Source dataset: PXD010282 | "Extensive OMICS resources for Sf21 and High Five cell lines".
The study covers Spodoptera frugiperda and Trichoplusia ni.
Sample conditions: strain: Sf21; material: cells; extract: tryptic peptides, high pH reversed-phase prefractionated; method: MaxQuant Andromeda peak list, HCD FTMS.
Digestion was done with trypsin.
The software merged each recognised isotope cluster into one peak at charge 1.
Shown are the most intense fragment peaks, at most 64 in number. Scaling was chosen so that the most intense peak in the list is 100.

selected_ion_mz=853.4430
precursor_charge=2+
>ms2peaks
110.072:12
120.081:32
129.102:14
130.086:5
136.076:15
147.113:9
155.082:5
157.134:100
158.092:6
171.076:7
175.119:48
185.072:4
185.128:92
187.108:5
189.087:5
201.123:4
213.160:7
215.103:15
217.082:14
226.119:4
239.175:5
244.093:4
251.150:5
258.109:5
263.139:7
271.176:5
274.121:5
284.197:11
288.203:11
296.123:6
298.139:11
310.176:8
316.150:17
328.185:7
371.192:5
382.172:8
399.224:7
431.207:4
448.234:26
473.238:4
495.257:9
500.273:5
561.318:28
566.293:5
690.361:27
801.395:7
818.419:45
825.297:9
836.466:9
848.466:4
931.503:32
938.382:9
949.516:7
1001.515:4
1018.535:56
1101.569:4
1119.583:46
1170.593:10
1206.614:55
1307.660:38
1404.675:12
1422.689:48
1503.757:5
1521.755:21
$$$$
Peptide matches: {"AIVDTSTSLQELC[Carbamidomethyl]LR": 0.99}
Elemental formula: C71H124N20O26S
Monoisotopic mass: 1704.8716 Da
Precursor error: -0.1 ppm
Matched intensity: 80%
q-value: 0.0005
Order not shown by the fragments: A1-I2
Assignments:
a2+: 157.13
y1-NH3+: 158.09
int(TS-H2O): 171.08
y1+: 175.12
b2+: 185.13
int(VD-CO): 187.11
int(TS): 189.09
int(SL): 201.12
int(IV): 213.16
int(VD): 215.10
int(DT): 217.08
int(QE): 258.11
y2-NH3+: 271.18
int(LC[Carbamidomethyl]): 274.12
b3+: 284.20
y2+: 288.20
int(VDT-H2O): 298.14
int(VDT): 316.15
int(IVD): 328.19
int(LQE): 371.19
b4+: 399.22
y3-NH3+: 431.21
y3+: 448.23
b5+: 500.27
y4+: 561.32
y5+: 690.36
y6-NH3+: 801.40
y6+: 818.42
y7+: 931.50
y8-NH3+: 1001.52
y8+: 1018.54
y9-H2O+: 1101.57
y9+: 1119.58
y10+: 1206.61
y11+: 1307.66
y12-H2O+: 1404.68
y12+: 1422.69
y13-H2O+: 1503.76
y13+: 1521.76